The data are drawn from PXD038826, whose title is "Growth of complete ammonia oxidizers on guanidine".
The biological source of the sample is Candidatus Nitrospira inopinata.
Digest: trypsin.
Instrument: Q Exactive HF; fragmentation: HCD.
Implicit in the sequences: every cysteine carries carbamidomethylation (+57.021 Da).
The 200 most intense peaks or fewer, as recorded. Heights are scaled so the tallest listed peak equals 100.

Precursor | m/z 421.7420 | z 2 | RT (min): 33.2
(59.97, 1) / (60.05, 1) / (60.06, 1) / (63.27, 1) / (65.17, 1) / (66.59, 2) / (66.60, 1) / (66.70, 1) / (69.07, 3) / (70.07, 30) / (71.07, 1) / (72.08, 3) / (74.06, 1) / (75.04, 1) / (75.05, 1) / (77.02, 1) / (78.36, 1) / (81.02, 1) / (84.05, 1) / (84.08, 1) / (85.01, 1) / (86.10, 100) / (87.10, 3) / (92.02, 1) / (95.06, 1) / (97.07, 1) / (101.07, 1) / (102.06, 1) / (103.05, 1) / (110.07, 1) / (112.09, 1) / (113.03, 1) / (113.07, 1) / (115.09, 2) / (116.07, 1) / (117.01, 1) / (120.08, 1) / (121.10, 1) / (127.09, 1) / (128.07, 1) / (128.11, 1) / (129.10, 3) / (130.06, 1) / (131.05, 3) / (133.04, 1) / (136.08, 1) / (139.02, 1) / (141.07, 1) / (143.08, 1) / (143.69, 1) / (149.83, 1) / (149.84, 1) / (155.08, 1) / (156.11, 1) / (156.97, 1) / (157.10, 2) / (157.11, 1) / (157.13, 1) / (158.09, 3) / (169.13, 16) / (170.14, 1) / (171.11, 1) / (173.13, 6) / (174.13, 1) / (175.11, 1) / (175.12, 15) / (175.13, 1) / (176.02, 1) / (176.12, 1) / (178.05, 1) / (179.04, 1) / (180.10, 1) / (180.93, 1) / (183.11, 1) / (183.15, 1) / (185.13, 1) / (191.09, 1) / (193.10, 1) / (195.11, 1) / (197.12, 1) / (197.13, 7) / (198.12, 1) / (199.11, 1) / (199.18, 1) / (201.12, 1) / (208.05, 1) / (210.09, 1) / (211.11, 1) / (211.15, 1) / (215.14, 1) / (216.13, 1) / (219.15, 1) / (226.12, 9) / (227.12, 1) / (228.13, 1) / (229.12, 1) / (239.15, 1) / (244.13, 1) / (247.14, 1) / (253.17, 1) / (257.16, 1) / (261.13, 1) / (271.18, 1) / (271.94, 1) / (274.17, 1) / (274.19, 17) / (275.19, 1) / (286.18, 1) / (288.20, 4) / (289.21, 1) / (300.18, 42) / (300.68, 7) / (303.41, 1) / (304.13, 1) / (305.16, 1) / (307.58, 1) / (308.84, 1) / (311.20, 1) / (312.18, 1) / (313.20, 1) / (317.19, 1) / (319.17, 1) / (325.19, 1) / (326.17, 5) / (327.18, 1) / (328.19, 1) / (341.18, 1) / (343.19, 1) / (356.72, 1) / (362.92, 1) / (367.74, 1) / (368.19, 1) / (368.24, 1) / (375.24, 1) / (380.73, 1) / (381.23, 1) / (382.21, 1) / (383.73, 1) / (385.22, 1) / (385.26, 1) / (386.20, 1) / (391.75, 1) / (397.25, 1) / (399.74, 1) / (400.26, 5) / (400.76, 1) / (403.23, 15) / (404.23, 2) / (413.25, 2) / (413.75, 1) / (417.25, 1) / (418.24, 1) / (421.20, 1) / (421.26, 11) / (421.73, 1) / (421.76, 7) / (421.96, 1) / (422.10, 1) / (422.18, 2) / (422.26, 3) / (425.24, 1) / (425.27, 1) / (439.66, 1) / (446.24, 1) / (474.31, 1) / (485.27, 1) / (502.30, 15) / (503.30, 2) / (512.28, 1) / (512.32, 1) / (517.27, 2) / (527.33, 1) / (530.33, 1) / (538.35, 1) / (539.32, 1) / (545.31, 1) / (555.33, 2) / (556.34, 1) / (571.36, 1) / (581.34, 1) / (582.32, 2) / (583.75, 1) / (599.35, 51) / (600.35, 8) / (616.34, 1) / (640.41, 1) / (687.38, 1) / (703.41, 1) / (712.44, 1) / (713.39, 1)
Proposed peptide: (+43.01)-SIPVEVR - 90%
Modifications: carbamylation on the N-terminus
Elemental formula: C36H63N11O12
Explained intensity: 76%
Bonds covered: 6 of 6
Measured neutral mass: 841.469 Da
Residues whose order the peaks leave open: none
Identified fragments:
60.05 S immonium
70.07 P immonium
71.07 P immonium+i
72.08 V immonium
84.05 E-18 immonium
86.10 L/I immonium
87.10 L/I immonium+i
102.06 E immonium
103.05 a1
112.09 R-17 immonium
131.05 b1
157.11 y1-18
158.09 y1-17
169.13 int(PV-28)
170.14 int(PV-28)+i
175.12 y1
176.12 y1+i
183.15 int(IP-28)
197.13 int(PV)
201.12 int(VE-28)
211.11 int(VE-18)
211.15 int(IP)
216.13 a2
226.12 b2-18
227.12 b2-18+i
229.12 int(VE)
244.13 b2
257.16 y2-17
274.19 y2
275.19 y2+i
300.18 y5^2
300.68 y5^2+i
326.17 int(PVE)
327.18 int(PVE)+i
328.19 int(VEV)
341.18 b3
356.72 y6^2
385.22 y3-18
386.20 y3-17
403.23 y3
404.23 y3+i
485.27 y4-17
502.30 y4
503.30 y4+i
581.34 y5-18
582.32 y5-17
599.35 y5
600.35 y5+i
712.44 y6